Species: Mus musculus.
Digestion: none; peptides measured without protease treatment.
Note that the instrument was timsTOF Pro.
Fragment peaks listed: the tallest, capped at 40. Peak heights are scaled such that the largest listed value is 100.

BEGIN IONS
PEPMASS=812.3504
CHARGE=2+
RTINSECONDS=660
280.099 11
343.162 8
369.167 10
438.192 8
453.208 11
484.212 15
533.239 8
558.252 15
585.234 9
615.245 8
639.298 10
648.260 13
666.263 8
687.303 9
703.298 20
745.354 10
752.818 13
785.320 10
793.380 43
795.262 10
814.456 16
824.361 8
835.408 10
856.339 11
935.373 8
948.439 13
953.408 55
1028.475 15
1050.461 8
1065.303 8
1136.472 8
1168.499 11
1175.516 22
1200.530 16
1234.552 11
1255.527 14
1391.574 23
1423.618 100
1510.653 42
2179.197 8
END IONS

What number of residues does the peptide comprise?
Residue count: 15.

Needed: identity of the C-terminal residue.
Threonine, written T.

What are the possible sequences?
[Acetyl]-ASPASTNPAHDHFET, confident, 99%

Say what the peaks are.
int. SPAS: 343.162
b5-H2O: 438.192
y4: 533.239
y5: 648.260
b14^2: 752.818
y6: 785.320
y8: 953.408
y10: 1168.499
y11: 1255.527
y13: 1423.618
y14: 1510.653